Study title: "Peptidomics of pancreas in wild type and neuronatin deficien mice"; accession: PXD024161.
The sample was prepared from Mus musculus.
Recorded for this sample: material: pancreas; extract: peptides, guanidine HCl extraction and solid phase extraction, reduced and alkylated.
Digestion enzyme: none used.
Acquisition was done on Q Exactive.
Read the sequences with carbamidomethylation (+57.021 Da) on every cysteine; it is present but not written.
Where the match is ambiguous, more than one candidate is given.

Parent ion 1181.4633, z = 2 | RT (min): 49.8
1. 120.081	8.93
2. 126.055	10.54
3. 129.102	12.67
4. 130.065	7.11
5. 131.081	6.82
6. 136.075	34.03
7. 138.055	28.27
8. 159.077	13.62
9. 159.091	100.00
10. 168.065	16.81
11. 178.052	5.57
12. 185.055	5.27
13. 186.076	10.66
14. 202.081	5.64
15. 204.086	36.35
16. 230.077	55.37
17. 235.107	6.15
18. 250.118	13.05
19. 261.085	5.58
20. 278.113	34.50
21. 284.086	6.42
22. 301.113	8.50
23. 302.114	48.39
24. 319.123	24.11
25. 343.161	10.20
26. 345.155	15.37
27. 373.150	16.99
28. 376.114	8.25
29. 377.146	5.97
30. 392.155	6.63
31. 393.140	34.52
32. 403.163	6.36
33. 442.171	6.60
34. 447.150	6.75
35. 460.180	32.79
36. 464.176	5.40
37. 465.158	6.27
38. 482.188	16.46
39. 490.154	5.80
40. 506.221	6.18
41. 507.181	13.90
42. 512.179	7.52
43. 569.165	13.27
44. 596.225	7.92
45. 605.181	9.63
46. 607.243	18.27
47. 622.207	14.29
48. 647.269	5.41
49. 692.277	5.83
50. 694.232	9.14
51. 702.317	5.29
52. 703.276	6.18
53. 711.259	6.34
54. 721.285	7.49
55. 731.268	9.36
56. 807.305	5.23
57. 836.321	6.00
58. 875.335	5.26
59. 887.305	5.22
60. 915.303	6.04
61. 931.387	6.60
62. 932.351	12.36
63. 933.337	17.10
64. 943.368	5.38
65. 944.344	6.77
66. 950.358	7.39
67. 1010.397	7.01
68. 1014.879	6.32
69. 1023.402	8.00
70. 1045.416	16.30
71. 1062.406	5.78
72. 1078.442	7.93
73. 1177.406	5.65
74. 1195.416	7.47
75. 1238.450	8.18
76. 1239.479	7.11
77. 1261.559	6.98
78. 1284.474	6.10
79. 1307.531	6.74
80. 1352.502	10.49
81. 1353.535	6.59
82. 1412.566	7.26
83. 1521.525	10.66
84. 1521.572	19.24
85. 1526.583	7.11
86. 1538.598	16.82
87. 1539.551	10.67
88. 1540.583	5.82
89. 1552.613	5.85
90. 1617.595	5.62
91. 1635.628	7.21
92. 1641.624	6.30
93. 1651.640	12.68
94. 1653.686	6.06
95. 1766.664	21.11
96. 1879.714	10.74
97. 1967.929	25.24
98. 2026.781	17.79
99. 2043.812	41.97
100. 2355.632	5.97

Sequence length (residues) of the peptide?
Length: 20 residues.

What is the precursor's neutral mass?
Using (m/z − 1.00728) × 2, the mass is 2360.912 Da.

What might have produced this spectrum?
SAWDFNDNKCNGEIDNYNDA (fairly confident)

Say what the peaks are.
- 159.091: immonium W
- 230.077: int. ND
- 302.114: int. WD
- 2043.812: b17
- 393.140: int. DNY
- 278.113: int. NY
- 136.075: immonium Y
- 460.180: b4
- 319.123: y3
- 1766.664: b15
- 1521.572: b13-NH3
- 607.243: b5
- 2026.781: b17-NH3
- 933.337: b8-NH3
- 373.150: int. AWD
- 1538.598: b13
- 482.188: y4
- 345.155: b3
- 507.181: int. DNYN
- 159.077: b2
- 250.118: int. NY-CO
- 1651.640: b14
- 932.351: b8-H2O
- 1352.502: b11
- 343.161: int. IDN
- 694.232: y6-NH3
- 120.081: immonium F
- 301.113: y3-H2O
- 1078.442: b9
- 596.225: y5
- 721.285: b6
- 950.358: b8
- 1412.566: y12
- 1526.583: y13
- 1010.397: y9
- 131.081: a2
- 392.155: int. NYN
- 442.171: b4-H2O
- 711.259: y6
- 1641.624: y14
- 465.158: y4-NH3
- 506.221: int. IDNY
- 703.276: b6-H2O
- 1284.474: y11
- 836.321: b7
- 377.146: int. DFN
- 202.081: int. ND-CO
- 464.176: y4-H2O
- 943.368: y16-NH3++
- 875.335: b15-NH3++
- 807.305: y7-NH3

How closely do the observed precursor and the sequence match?
Theory gives m/z 1181.4693; the error is then -5.1 ppm.